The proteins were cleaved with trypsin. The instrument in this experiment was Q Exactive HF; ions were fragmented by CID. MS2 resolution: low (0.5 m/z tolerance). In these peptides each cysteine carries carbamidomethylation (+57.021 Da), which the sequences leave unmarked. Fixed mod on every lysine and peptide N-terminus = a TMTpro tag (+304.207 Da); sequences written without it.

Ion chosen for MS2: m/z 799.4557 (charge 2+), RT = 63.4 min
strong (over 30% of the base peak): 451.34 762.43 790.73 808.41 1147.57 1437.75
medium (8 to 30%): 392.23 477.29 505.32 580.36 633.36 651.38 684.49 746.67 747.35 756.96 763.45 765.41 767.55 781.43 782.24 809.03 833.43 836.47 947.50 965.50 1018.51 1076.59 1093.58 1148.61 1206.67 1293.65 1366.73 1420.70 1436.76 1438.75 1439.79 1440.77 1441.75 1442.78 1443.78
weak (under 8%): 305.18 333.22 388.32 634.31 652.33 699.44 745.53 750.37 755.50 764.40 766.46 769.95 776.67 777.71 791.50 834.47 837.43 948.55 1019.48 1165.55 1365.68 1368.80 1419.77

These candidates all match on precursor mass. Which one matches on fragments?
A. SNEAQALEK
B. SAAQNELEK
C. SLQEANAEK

Chosen: C (SLQEANAEK). b and y ions that find a matching peak: 8 for A, 7 for B and 16 for C.

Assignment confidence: very high
Labelled peaks:
392.23: b1
451.34: y1
477.29: a2
505.32: b2
580.36: y2
633.36: b3
651.38: y3
652.33: y3 M+1
745.53: b4-NH3
747.35: y4-H2O
762.43: b4
763.45: b4 M+1
765.41: y4
766.46: y4 M+1
790.73: prec-H2O(2+)
833.43: b5
834.47: b5 M+1
836.47: y5
837.43: y5 M+1
947.50: b6
965.50: y6
1018.51: b7
1019.48: b7 M+1
1076.59: y7-NH3
1093.58: y7
1147.57: b8
1148.61: b8 M+1
1206.67: y8